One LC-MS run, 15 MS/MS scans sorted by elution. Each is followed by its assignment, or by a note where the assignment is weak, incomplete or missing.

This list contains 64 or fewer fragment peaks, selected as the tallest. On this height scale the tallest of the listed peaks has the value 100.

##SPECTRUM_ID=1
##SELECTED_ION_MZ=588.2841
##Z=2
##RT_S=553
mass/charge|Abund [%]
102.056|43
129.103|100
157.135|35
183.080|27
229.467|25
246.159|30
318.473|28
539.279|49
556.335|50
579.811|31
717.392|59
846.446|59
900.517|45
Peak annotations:
102.056	a1
183.080	b2-H2O
246.159	y2
717.392	y6
846.446	y7
Matches:
- EAEEQTEIAR [very likely]

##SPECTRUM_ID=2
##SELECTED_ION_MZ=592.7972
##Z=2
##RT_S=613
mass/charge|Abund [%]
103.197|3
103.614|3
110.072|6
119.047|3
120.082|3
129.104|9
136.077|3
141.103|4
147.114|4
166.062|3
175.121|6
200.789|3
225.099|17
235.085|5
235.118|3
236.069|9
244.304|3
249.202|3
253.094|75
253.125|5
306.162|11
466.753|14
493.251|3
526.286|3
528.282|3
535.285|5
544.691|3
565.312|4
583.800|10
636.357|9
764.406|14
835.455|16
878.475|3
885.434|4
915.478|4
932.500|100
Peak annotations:
110.072	imm. H
120.082	imm. F
175.121	y1
225.099	a2
235.085	b2-H2O
235.118	int. HP
253.094	b2
466.753	y9^2+
526.286	y10-H2O^2+
535.285	y10^2+
565.312	y5
583.800	parent-H2O^2+
636.357	y6
764.406	y7
835.455	y8
915.478	y9-NH3
932.500	y9
Matches:
- DHPAQATAFAR [near certain]

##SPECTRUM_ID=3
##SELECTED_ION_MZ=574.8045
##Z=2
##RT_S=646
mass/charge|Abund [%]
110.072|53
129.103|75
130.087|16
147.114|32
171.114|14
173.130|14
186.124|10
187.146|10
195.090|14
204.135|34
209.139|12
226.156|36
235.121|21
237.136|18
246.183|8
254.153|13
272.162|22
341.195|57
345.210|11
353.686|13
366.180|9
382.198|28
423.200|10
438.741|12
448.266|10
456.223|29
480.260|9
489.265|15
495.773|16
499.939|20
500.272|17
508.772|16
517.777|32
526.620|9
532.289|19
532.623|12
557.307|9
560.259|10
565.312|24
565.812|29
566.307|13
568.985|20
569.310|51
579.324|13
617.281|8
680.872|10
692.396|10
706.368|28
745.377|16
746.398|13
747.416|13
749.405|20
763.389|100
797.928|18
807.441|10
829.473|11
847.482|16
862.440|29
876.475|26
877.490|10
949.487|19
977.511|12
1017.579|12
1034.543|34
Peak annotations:
129.103	y1-H2O
130.087	y1-NH3
147.114	y1
246.183	y2
448.266	y4
495.773	y9^2+
747.416	y7
862.440	y8
Matches:
- GTKDEAVAMVK [very likely]

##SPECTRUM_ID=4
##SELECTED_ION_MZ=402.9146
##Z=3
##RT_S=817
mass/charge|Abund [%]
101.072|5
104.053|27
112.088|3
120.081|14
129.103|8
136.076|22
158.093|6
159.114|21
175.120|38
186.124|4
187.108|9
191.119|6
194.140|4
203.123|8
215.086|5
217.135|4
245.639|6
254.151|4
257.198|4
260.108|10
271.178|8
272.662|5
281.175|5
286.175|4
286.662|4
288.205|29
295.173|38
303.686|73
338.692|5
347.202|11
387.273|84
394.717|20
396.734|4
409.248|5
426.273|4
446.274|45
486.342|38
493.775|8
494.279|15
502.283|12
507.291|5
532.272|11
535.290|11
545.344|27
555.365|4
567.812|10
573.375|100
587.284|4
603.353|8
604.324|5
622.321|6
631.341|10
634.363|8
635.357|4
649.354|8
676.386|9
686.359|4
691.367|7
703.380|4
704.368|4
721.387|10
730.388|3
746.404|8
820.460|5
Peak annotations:
112.088	imm. R-NH3
129.103	b2^2+
136.076	imm. Y
158.093	y1-NH3
159.114	int. VS-CO
175.120	y1
187.108	int. VS
194.140	y3^2+
257.198	b2
271.178	y2-NH3
288.205	y2
387.273	y3
409.248	y7-H2O^2+
486.342	y4
535.290	b4
555.365	y5-H2O
573.375	y5
634.363	b5
703.380	b6-H2O
704.368	b6-NH3
721.387	b6
820.460	b7
Matches:
- KKDYVSVVIR [near certain]

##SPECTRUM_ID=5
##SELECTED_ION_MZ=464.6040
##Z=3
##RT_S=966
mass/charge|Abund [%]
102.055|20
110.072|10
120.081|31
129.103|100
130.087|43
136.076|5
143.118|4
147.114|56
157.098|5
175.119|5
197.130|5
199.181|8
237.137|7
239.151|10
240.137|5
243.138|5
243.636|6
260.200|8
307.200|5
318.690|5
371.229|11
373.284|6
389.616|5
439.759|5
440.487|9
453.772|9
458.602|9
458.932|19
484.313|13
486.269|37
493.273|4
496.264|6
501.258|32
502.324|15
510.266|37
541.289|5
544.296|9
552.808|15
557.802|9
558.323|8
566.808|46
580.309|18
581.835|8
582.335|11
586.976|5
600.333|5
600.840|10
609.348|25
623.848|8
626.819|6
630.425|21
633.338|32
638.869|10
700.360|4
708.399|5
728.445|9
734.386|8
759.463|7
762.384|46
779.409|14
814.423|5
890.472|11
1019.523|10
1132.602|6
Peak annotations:
102.055	imm. E
120.081	imm. F
129.103	y1-H2O
130.087	y1-NH3
147.114	y1
239.151	b2-NH3
243.138	int. EL
243.636	b4^2+
260.200	y2
307.200	y5-NH3^2+
371.229	y6-H2O^2+
373.284	y3
453.772	y7^2+
458.602	parent-H2O^3+
458.932	parent-NH3^3+
484.313	y4-H2O
486.269	b4
501.258	b8-H2O^2+
502.324	y4
510.266	b8^2+
557.802	b9-H2O^2+
566.808	b9^2+
630.425	y5
633.338	b5
734.386	a6
759.463	y6
762.384	b6
890.472	b7
1019.523	b8
1132.602	b9
Matches:
- VRTEFEKELIK [near certain]

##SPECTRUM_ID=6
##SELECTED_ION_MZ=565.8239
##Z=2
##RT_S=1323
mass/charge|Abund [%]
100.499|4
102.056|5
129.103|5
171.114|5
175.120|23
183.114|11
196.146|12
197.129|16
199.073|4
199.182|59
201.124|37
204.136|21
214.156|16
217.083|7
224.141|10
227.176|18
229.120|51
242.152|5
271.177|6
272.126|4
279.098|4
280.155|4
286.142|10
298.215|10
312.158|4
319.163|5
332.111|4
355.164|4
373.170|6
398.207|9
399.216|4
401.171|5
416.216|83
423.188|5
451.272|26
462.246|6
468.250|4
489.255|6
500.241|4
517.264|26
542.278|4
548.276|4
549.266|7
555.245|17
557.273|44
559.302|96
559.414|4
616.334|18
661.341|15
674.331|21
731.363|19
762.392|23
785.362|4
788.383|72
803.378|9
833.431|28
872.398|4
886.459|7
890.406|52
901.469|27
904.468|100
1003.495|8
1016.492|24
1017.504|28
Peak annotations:
175.120	y1
199.182	a2
227.176	b2
298.215	b3
489.255	y4
661.341	y6
762.392	y7
833.431	y8
886.459	y9-H2O
904.468	y9
Matches:
- IIAATTAAGWR [near certain]
Likely co-fragmented peptide: IDIGDVTPDGK (2+, m/z 565.29): y2 204.136, b2 229.120, y3 319.163, y4 416.216, y5 517.264, y6 616.334, y7 731.363, y8 788.383, y9 901.469, y10 1016.492

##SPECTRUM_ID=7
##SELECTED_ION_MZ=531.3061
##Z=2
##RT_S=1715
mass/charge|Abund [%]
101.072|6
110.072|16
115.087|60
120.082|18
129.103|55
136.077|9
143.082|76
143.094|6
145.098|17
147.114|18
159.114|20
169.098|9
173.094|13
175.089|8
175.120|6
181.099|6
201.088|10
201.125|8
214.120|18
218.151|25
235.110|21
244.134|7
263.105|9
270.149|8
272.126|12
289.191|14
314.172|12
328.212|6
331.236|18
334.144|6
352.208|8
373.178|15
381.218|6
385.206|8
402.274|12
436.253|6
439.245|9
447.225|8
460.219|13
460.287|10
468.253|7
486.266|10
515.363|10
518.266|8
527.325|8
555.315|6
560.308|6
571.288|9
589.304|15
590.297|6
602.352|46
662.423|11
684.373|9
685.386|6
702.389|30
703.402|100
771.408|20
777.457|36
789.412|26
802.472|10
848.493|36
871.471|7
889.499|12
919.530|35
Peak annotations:
115.087	a2
120.082	imm. F
129.103	y1-H2O
143.082	b2
147.114	y1
201.125	y2-NH3
214.120	b3
218.151	y2
289.191	y3
334.144	int. ADF
402.274	y4
447.225	int. ADFL
515.363	y5
662.423	y6
777.457	y7
848.493	y8
919.530	y9
Matches:
- AAAADFLLAAK [near certain]
Likely co-fragmented peptide: DFKPTLSVTAAELAK (3+, m/z 530.97): b2 263.105, y3 331.236, b5 589.304, y6 602.352, b6 702.389, y7 703.402, y8 802.472

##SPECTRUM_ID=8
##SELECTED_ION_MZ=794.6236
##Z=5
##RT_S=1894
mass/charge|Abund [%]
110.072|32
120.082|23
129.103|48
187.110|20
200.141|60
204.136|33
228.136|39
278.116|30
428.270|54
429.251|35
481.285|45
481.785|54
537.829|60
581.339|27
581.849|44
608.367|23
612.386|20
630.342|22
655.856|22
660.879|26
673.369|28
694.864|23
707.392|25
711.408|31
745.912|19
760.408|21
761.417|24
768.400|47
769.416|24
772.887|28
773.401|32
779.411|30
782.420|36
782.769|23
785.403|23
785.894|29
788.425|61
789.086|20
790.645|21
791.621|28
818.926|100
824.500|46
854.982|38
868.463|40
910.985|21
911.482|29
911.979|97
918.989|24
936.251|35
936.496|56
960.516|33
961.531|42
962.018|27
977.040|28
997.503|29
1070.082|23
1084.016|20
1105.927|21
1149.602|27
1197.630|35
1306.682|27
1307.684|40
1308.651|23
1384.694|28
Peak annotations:
120.082	imm. F
200.141	a2
228.136	b2
428.270	y4
612.386	y6
630.342	y12^2+
694.864	y13^2+
760.408	b14^2+
768.400	y14^2+
818.926	y15^2+
868.463	y16^2+
911.979	y17^2+
Matches:
- NLAEVKPLSENRPAKDGEVVSVTFEAFEDGKAIPGVR [very likely]
Likely co-fragmented peptide: GRDVGLIIHLSASTSLSPFPNAK (3+, m/z 794.11): y4 429.251, y6 673.369, b8 824.500, y9 960.516

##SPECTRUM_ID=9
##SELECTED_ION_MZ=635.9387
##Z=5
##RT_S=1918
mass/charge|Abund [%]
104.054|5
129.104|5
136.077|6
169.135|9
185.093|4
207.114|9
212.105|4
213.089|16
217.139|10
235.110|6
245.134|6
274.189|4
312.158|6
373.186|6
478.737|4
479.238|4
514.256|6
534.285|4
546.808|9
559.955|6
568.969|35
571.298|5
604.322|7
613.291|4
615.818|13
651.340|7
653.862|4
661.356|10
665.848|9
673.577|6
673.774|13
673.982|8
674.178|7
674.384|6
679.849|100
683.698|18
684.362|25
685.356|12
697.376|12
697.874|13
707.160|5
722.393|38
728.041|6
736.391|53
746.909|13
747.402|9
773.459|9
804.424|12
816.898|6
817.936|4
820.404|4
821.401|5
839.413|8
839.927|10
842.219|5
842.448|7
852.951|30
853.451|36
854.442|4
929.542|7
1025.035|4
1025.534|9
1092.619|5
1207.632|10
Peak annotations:
136.077	imm. Y
185.093	int. PD-CO
207.114	int. YA-CO
213.089	int. PD
235.110	int. YA
312.158	int. PDV
373.186	b3
534.285	b10^2+
546.808	y9^2+
568.969	y15^3+
604.322	y10^2+
613.291	int. PDVSVD
615.818	b11^2+
651.340	b12^2+
653.862	y11^2+
674.384	y5
679.849	b13^2+
697.376	y12^2+
697.874	y12^2+ isotope
736.391	b14^2+
746.909	y13^2+
773.459	y6
804.424	y14^2+
852.951	y15^2+
853.451	y15^2+ isotope
929.542	y8
1025.534	y28^3+
1092.619	y9
1207.632	y10
Matches:
- TRDERPLAAGYAGIPDVSVDYGVVEKLER [near certain]

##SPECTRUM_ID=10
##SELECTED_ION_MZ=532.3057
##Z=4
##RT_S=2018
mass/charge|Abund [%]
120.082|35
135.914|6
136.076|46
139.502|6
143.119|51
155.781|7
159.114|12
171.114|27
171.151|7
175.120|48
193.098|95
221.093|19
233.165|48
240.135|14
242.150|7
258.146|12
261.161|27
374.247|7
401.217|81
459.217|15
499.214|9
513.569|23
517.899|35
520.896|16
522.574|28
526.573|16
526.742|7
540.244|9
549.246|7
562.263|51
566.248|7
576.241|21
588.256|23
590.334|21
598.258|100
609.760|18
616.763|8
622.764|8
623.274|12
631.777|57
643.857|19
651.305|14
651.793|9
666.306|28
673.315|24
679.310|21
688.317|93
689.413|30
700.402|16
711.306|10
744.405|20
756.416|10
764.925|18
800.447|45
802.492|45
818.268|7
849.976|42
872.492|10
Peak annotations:
143.119	a2
171.114	b2
242.150	b3
258.146	y2-NH3
643.857	y11^2+
700.402	y12^2+
744.405	y6
756.416	y13-NH3^2+
764.925	y13^2+
800.447	y14^2+
849.976	y15^2+
872.492	y7
Matches:
- AVASVVAELETLAKPTRDQK [very likely]

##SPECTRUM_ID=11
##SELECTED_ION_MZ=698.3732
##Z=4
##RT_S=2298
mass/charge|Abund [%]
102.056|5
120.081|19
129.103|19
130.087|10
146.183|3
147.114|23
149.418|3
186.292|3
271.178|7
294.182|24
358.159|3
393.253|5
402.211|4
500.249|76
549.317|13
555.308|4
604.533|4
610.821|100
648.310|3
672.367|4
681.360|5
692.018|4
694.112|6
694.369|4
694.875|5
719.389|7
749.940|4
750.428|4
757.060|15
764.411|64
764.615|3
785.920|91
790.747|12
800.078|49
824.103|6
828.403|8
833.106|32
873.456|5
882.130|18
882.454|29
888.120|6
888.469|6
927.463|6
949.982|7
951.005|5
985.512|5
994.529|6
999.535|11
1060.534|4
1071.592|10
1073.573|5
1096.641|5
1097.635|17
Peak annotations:
102.056	imm. E
120.081	imm. F
129.103	y1-H2O
130.087	y1-NH3
147.114	y1
294.182	y2
393.253	y3
402.211	b6^2+
500.249	b4
555.308	b9-NH3^2+
610.821	y10^2+
681.360	b17^3+
694.112	parent-NH3^4+
757.060	b19^3+
764.411	y19^3+
785.920	b13^2+
800.078	b20^3+
833.106	b21^3+
882.130	b22^3+
882.454	b7-H2O
985.512	y17-H2O^2+
994.529	y17^2+
Matches:
- RVEDFRPLLESLDARDELNEVFK [very likely]

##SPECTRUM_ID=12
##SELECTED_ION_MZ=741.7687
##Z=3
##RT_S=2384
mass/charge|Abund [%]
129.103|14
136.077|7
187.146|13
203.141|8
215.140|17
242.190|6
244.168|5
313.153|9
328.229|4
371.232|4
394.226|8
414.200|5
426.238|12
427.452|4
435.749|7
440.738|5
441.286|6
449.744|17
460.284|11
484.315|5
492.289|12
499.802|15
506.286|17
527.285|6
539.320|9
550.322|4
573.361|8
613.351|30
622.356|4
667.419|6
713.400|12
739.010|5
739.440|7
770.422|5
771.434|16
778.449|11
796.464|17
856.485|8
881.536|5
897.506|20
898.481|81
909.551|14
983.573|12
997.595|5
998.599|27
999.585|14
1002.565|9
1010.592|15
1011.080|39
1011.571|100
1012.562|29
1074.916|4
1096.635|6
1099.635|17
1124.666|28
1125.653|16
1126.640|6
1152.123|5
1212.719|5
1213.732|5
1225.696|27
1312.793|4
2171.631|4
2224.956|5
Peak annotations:
187.146	a2
203.141	y2
215.140	b2
242.190	int. LK
313.153	int. PSQ
371.232	int. LKE
414.200	int. IDGQ
426.238	int. PSQI
440.738	b8-H2O^2+
449.744	b8^2+
460.284	y4
484.315	int. ILKE
499.802	y9^2+
506.286	b9^2+
539.320	int. PSQIL
550.322	y10^2+
573.361	y5
613.351	b11^2+
667.419	int. PSQILK
713.400	b6
770.422	b7
898.481	b8
983.573	a9
998.599	y9
1002.565	b18-NH3^2+
1011.080	b18^2+
1011.571	b9
1099.635	y10
1124.666	b10
1212.719	y11
1213.732	y11 isotope
1225.696	b11
Matches:
- TINRIDGQIITPSQILKEIA [near certain]

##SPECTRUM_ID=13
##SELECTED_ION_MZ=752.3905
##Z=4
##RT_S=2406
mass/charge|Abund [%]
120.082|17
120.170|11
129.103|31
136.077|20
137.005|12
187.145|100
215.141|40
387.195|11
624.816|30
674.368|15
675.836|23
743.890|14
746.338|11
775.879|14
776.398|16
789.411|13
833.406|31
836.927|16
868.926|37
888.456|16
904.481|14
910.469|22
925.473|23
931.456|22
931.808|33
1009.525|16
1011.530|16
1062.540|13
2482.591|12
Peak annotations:
187.145	a2
215.141	b2
674.368	y5
675.836	y11^2+
833.406	y14^2+
836.927	y15-CH4SO^2+
868.926	y15^2+
888.456	y24^3+
925.473	y16^2+
Matches:
- TIELGEKLDASIADTVANTM(ox)KDWAIER [very likely]

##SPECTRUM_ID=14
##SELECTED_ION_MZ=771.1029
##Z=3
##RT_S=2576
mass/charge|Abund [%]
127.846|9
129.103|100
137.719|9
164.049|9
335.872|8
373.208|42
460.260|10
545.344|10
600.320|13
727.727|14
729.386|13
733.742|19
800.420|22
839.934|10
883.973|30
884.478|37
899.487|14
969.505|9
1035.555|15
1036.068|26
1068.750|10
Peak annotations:
129.103	y1-H2O
373.208	y3
545.344	b5
729.386	y7
800.420	y8
883.973	y16^2+
884.478	y16^2+ isotope
899.487	y9
1035.555	y19^2+
Matches:
- IKGFVPELVKDWVAAGLDPEK [very likely]

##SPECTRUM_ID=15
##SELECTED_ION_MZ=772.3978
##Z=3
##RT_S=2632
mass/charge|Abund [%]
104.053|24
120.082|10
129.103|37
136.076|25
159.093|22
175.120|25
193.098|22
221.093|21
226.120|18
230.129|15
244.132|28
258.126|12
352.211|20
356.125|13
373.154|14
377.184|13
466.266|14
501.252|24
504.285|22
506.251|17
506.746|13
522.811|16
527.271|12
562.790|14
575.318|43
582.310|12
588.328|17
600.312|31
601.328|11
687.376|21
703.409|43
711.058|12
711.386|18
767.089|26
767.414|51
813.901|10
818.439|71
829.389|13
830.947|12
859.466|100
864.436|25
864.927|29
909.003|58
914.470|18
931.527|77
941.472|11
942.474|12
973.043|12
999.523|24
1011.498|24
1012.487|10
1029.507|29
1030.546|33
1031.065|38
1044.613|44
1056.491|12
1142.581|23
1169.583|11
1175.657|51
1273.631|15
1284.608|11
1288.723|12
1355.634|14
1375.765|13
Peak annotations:
136.076	imm. Y
175.120	y1
193.098	a2
221.093	b2
377.184	b4
527.271	y5
Matches:
- GYVGLVTGLTADLDNLADHSGAR [toss-up]
Likely co-fragmented peptide: WADKVGGDISIMLLDKASLER (3+, m/z 773.08): b3 373.154, y5 575.318, b5 600.312, y6 703.409, y7 818.439, b8 829.389, b9 942.474, b11 1142.581, b12 1273.631, y11 1288.723, y12 1375.765

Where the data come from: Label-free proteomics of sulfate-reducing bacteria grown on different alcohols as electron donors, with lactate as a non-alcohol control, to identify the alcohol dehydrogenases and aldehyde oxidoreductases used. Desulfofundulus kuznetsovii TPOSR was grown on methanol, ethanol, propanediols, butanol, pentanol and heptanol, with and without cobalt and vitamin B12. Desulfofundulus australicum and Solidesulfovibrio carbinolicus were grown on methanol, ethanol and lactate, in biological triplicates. Experimental condition: material: cells; genotype: wild type; treatment: electron donor: ethanol; dose: 20 mM; medium: sulfate basal medium with cobalt and vitamin B12; time: mid-exponential phase. Digested with trypsin. Fragment spectra were generated by HCD and measured on Orbitrap Exploris 480.